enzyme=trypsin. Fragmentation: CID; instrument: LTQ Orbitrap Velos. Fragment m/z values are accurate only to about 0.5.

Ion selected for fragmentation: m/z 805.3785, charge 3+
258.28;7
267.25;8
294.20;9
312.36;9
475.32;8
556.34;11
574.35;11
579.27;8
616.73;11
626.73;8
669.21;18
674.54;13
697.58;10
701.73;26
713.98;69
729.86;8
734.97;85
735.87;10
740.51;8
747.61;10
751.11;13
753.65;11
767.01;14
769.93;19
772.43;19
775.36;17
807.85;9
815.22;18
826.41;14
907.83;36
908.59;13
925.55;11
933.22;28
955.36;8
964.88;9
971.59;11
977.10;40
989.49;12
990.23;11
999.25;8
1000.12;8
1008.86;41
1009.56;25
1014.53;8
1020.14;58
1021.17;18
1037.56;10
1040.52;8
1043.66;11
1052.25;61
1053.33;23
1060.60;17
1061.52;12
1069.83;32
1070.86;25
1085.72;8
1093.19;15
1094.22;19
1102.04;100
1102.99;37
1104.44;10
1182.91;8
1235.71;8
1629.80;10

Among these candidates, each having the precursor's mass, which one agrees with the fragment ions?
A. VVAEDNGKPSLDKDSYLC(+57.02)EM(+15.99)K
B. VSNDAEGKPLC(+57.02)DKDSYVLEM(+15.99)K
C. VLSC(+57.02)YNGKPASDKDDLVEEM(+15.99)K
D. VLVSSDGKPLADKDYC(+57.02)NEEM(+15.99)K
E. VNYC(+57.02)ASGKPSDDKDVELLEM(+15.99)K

Final answer: D, VLVSSDGKPLADKDYC(+57.02)NEEM(+15.99)K. Looking at matched b and y ions, we get 5 for A, 6 for B, 2 for C, 14 for D and 4 for E.

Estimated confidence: very strong, 99%
Interpreted peaks:
* 294.20 = y(2)
* 826.41 = y(6)
* 989.49 = y(7)
* 1104.44 = y(8)
* 616.73 = y(9)++
* 674.54 = y(10)++
* 815.22 = y(13)++
* 907.83 = y(15)++
* 964.88 = y(16)++
* 1008.86 = y(17)++
* 1052.25 = y(18)++
* 734.97 = y(19)+++
* 772.43 = y(20)+++
* 312.36 = b(3)
* 1182.91 = b(12)